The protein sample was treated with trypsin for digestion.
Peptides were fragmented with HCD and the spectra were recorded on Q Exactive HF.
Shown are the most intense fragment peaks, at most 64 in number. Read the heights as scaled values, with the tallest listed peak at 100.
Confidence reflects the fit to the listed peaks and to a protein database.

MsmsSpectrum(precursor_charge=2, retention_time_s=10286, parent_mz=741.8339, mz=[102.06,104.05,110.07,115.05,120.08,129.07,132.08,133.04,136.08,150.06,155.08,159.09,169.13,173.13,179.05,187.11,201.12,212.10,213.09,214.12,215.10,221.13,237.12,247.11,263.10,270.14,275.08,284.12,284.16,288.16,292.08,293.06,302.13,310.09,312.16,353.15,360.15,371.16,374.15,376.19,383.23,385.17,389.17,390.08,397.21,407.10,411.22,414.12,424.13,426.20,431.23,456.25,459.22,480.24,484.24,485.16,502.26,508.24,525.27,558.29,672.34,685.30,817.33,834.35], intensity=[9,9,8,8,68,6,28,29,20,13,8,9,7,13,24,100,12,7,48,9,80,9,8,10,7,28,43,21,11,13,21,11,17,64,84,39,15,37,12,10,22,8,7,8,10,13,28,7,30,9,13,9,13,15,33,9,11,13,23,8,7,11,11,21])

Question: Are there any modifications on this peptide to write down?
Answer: Yes. To be listed: carbamidomethylation on C12.

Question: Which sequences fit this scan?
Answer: DVSSLFPDVVNC(+57.02)M
Assignment confidence: confident, 99%

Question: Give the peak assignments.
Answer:
| m/z | ion |
|---|---|
| 104.05 | immonium M |
| 120.08 | immonium F |
| 133.04 | immonium C(cam) |
| 150.06 | y1 |
| 173.13 | int SL-28 |
| 187.11 | a2 |
| 201.12 | int SL |
| 213.09 | int PD |
| 214.12 | int VN |
| 215.10 | b2 |
| 270.14 | int SSL-18 |
| 275.08 | int NC(+57.02) |
| 284.12 | b3-18 |
| 288.16 | int SSL |
| 292.08 | y2-18 |
| 302.13 | b3 |
| 310.09 | y2 |
| 312.16 | int PDV |
| 360.15 | int FPD |
| 371.16 | b4-18 |
| 374.15 | int VNC(+57.02) |
| 389.17 | b4 |
| 407.10 | y3-17 |
| 411.22 | int PDVV |
| 424.13 | y3 |
| 459.22 | int FPDV |
| 484.24 | b5-18 |
| 525.27 | int PDVVN |
| 685.30 | int PDVVNC(+57.02) |
| 817.33 | y7-17 |
| 834.35 | y7 |

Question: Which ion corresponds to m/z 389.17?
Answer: The m/z 389.17 peak is b4, meaning the first 4 residues (DVSS), charge 1+.